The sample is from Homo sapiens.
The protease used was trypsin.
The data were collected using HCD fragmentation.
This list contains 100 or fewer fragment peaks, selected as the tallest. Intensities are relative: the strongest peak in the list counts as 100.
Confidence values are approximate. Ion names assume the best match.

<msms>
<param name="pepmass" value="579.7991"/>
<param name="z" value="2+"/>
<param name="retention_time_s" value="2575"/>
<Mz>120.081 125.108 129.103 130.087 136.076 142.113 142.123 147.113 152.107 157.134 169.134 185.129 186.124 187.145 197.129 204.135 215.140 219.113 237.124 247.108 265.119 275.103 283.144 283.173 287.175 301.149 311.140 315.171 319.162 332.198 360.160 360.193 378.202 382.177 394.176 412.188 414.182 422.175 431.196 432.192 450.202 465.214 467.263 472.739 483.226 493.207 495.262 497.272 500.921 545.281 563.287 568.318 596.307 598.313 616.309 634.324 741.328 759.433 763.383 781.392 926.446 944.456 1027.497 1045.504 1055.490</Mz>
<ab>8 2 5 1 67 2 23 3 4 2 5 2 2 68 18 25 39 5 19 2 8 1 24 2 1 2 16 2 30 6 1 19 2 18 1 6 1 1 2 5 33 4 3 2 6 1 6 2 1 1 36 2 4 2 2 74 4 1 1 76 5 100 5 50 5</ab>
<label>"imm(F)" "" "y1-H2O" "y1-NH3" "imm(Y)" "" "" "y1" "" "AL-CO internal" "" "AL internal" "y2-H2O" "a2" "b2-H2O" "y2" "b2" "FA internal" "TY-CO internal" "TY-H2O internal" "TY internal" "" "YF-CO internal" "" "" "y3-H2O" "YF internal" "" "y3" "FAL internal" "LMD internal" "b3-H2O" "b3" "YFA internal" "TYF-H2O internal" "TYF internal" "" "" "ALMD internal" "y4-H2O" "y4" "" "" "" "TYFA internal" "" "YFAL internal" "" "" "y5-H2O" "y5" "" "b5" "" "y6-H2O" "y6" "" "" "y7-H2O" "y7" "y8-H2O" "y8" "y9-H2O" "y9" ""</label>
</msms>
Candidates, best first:
#1 ITYFALMDGK (confident)
Modified residues: none
Theoretical neutral mass: 1157.5791 Da
Error: +3.9 ppm
Backbone bonds with an ion: 9 of 9
Protein: DnaJ homolog subfamily C member 14 (DNAJC14, Q6Y2X3)
Position in protein: 584-593
Organism: Homo sapiens
Residues the ladder does not order: none